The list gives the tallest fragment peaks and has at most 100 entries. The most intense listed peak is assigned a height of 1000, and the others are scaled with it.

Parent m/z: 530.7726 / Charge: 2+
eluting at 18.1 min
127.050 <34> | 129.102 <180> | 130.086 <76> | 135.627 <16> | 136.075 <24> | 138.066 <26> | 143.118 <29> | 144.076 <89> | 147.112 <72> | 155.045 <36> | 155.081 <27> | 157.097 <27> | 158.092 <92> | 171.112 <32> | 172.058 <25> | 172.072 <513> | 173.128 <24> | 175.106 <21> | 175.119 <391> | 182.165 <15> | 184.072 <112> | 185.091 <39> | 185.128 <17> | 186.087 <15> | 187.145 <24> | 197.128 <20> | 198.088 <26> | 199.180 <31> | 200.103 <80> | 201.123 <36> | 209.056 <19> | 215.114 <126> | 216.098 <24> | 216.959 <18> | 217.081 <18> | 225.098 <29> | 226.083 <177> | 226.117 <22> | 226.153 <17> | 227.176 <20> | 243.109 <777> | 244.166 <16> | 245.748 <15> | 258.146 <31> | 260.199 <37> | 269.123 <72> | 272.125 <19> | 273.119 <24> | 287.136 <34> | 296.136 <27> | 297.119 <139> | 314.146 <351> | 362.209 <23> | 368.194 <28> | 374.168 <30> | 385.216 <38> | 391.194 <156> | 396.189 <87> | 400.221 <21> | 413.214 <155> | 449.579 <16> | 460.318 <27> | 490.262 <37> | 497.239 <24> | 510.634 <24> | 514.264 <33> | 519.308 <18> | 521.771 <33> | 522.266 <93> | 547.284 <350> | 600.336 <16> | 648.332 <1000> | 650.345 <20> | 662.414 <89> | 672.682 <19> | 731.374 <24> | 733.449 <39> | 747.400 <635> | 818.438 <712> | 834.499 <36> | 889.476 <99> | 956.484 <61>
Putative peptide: NGAAVTGVTDR (confidence 99%)
Calculated monoisotopic mass: 1059.5309 Da
Share of listed intensity explained: 81%
Organism: Dictyostelium discoideum
Precursor neutral mass: 1059.531 Da
Order not shown by the fragments: N1-G2, T9-D10
Peaks accounted for: y6 648.33; b3 243.11; y8 818.44; y7 747.40; b2 172.07; y1 175.12; b4 314.15; y5 547.28; internal-GV-CO 129.10; b3-NH3 226.08; y3 391.19; b5 413.21; b4-NH3 297.12; a3 215.11; y9 889.48; y1-NH3 158.09; a2 144.08; b5-NH3 396.19; internal-GAA 200.10; y4 490.26; b2-NH3 155.05; internal-VT 201.12; b6 514.26; parent-H2O^2+ 521.77; internal-AV 171.11; internal-VTG 258.15; y3-NH3 374.17; internal-AV-CO 143.12; b3-H2O 225.10; internal-GV 157.10; b4-H2O 296.14; b6-NH3 497.24; y2-NH3 273.12; internal-VT-CO 173.13; internal-TD 217.08

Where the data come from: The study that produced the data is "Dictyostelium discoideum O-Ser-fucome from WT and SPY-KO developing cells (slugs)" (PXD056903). Sample: Dictyostelium discoideum. For digestion, trypsin was used. The instrument in this experiment was Q Exactive Plus; ions were fragmented by HCD.